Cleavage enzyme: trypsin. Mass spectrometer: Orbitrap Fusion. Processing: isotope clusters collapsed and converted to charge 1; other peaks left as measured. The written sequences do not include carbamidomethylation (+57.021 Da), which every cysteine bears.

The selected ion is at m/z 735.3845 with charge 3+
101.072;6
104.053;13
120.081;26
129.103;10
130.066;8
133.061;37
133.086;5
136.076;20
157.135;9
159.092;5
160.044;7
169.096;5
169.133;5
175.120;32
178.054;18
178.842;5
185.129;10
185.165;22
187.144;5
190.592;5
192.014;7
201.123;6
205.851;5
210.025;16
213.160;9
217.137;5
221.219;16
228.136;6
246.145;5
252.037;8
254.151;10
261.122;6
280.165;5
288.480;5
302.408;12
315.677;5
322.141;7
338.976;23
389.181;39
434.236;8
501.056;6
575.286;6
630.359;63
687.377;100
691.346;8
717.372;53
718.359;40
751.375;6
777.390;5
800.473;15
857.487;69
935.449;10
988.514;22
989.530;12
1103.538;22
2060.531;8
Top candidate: IASYASAGVDPAIMGIGPVSATR
Reliability: high, 90%
Competing matches: n/a
Modified residues: none
Elemental formula: C96H158N26O31S
Calculated mass: 2203.1307 Da
Error: +0.4 ppm
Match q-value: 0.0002
Labelled peaks:
101.072;6 "unknown"
104.053;13 "immonium M"
120.081;26 "unknown"
129.103;10 "unknown"
130.066;8 "unknown"
133.061;37 "unknown"
133.086;5 "unknown"
136.076;20 "immonium Y"
157.135;9 "a2"
159.092;5 "unknown"
160.044;7 "unknown"
169.096;5 "internal-PA"
169.133;5 "unknown"
175.120;32 "y1"
178.054;18 "unknown"
178.842;5 "unknown"
185.129;10 "b2"
185.165;22 "unknown"
187.144;5 "unknown"
190.592;5 "unknown"
192.014;7 "unknown"
201.123;6 "unknown"
205.851;5 "unknown"
210.025;16 "unknown"
213.160;9 "unknown"
217.137;5 "unknown"
221.219;16 "unknown"
228.136;6 "internal-AGV"
246.145;5 "unknown"
252.037;8 "unknown"
254.151;10 "b3-H2O"
261.122;6 "unknown"
280.165;5 "unknown"
288.480;5 "unknown"
302.408;12 "unknown"
315.677;5 "y6²⁺"
322.141;7 "internal-ASY"
338.976;23 "unknown"
389.181;39 "unknown"
434.236;8 "y4"
501.056;6 "unknown"
575.286;6 "b6-H2O"
630.359;63 "y6"
687.377;100 "y7"
691.346;8 "unknown"
717.372;53 "unknown"
718.359;40 "unknown"
751.375;6 "unknown"
777.390;5 "unknown"
800.473;15 "y8"
857.487;69 "y9"
935.449;10 "b10"
988.514;22 "y10"
989.530;12 "unknown"
1103.538;22 "b12"
2060.531;8 "unknown"